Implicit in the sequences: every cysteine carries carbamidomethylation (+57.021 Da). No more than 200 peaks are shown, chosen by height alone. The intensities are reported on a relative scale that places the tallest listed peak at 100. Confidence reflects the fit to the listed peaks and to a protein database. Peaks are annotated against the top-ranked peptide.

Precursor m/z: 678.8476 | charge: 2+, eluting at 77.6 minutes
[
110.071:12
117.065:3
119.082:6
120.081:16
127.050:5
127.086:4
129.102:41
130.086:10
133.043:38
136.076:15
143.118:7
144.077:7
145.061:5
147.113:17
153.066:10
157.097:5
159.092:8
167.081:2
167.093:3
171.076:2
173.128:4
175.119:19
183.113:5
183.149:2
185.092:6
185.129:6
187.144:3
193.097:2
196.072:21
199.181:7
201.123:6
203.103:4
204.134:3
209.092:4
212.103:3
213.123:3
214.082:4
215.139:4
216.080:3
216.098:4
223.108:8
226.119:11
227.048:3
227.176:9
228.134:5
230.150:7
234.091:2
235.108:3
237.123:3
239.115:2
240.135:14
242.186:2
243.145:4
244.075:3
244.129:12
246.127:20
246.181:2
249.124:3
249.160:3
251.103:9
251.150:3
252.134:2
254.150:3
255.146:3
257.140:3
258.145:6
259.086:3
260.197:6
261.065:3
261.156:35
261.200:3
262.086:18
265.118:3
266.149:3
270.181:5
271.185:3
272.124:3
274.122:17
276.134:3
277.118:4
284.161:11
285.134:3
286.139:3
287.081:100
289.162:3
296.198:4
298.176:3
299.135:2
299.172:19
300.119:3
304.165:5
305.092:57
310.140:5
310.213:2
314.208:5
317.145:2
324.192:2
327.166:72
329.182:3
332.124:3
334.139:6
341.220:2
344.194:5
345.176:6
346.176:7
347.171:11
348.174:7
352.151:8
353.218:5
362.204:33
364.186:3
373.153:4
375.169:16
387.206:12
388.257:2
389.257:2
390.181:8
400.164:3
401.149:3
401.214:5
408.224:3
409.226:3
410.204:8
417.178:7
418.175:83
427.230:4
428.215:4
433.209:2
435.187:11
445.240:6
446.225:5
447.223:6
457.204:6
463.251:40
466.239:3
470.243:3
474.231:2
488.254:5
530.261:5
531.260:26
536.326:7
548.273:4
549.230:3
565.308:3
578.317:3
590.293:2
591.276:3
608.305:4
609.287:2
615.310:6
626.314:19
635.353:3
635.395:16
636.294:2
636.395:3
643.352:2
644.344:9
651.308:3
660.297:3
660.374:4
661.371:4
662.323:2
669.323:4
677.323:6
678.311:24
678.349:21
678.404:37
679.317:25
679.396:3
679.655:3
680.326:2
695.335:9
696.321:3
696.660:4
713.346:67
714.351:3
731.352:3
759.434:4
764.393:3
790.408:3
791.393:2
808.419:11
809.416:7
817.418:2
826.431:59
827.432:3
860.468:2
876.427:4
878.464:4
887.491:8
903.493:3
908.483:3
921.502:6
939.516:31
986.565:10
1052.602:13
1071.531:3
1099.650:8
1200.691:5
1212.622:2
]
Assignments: {"117.07": "a1", "129.10": "y1-H2O", "130.09": "y1-NH3", "133.04": "Imm-C(cam)", "136.08": "Imm-Y", "145.06": "b1", "147.11": "y1", "173.13": "internal-IS-CO", "183.11": "internal-IS-H2O", "185.09": "internal-TT-H2O", "199.18": "internal-LL-CO", "201.12": "internal-IS", "203.10": "internal-TT", "216.10": "internal-TN", "223.11": "internal-SY-CO", "227.18": "internal-LL", "237.12": "internal-YT-CO", "243.15": "y2-H2O", "244.13": "y2-NH3", "246.13": "internal-CL-CO", "251.10": "internal-SY", "261.16": "y2", "265.12": "internal-YT", "274.12": "internal-CL", "287.08": "b2-H2O", "296.20": "internal-LIS-H2O", "299.14": "internal-TTN-H2O", "305.09": "b2", "314.21": "internal-LIS", "317.15": "internal-TTN", "334.14": "internal-SYT-H2O", "344.19": "y3-H2O", "345.18": "y3-NH3", "346.18": "internal-ISY-H2O", "352.15": "internal-SYT", "362.20": "y3", "364.19": "internal-ISY", "387.21": "internal-CLL", "390.18": "a3", "400.16": "b3-H2O", "418.18": "b3", "445.24": "y4-H2O", "446.23": "y4-NH3", "463.25": "y4", "531.26": "b4", "608.31": "y5-H2O", "609.29": "y5-NH3", "626.31": "y5", "644.34": "b5", "695.34": "y6-H2O", "696.32": "y6-NH3", "713.35": "y6", "714.35": "y6 iso1", "808.42": "y7-H2O", "809.42": "y7-H2O iso1", "826.43": "y7", "827.43": "y7 iso1", "876.43": "b7-H2O", "921.50": "y8-H2O", "939.52": "y8", "1052.60": "y9", "1212.62": "y10"}
Putative peptide: [Carbamyl]-TCLLISYTTNK
Certainty: 99%
Modified residues: carbamylation on the N-terminus
Chemical formula: C58H97N15O20S
Intensity explained: 53%
Backbone bonds with an ion: 10 of 10
Protein's organism: Homo sapiens
Neutral mass: 1355.681 Da

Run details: Biological source: Homo sapiens. Sample conditions: clinical group: histologically normal; time: fetal; material: placenta; extract: basic reversed-phase peptide fractionation; method: basic reversed-phase fractionation, LTQ Orbitrap Elite; fraction: 15. The proteins had been digested by trypsin. How were the ions fragmented? By HCD.